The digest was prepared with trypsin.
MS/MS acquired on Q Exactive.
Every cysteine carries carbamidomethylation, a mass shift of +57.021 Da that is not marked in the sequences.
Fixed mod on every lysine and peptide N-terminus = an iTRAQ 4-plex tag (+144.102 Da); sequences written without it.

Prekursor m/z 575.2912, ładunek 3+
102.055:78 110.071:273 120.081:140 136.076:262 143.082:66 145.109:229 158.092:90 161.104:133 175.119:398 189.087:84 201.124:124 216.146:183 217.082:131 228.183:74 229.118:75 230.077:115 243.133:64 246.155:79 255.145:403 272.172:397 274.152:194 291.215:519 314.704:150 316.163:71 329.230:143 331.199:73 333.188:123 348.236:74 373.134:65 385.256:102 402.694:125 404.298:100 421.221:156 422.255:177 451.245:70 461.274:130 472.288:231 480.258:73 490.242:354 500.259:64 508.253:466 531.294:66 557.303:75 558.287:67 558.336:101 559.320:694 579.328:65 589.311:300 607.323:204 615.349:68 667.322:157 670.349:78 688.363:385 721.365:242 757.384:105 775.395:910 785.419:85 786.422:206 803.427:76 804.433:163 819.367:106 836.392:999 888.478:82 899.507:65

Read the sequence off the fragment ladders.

Precursor neutral mass is 1722.852 Da (m/z 575.2912, charge state 3+).

The y-ion series, read from the C-terminus, with a start of 19.018 (water plus a proton):
y1 175.119: +156.101 = R
y2 272.172: +97.053 = P
y3 385.256: +113.084 = L/I
y4 472.288: +87.032 = S
y5 559.320: +87.032 = S
y6 688.363: +129.043 = E
y7 775.395: +87.032 = S
y8 888.478: +113.083 = L/I
Gap from the last y ion to MH+: 835.38 = a stretch of undetermined residues

b ions in order from the N-terminus, measured from a proton (1.007):
b1 274.152: +273.145 = E with the terminal +144.10
b2 421.221: +147.069 = F
b3 508.253: +87.032 = S
b4 607.323: +99.070 = V
b5 721.365: +114.042 = N
b6 836.392: +115.027 = D

So the match is EFSVNDLSESSIPR, and its mass works out to 1722.855 Da. The steps do not tell L from I, so the letters chosen there are not shown by the ladders.

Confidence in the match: 99%
Annotated peaks: imm E 102.055, imm F 120.081, intact tag 145.109, y1-17 158.092, y1 175.119, internal SE-28 189.087, internal LS 201.124, internal SE 217.082, internal DL 229.118, internal ND 230.077, a1 246.155, y2-17 255.145, y2 272.172, b1 274.152, y3 385.256, b2 421.221, y4 472.288, a3 480.258, b3-18 490.242, b3 508.253, y5 559.320, a4 579.328, b4-18 589.311, b4 607.323, y6-18 670.349, y6 688.363, b5 721.365, y7-18 757.384, y7 775.395, b6-17 819.367, b6 836.392, y8 888.478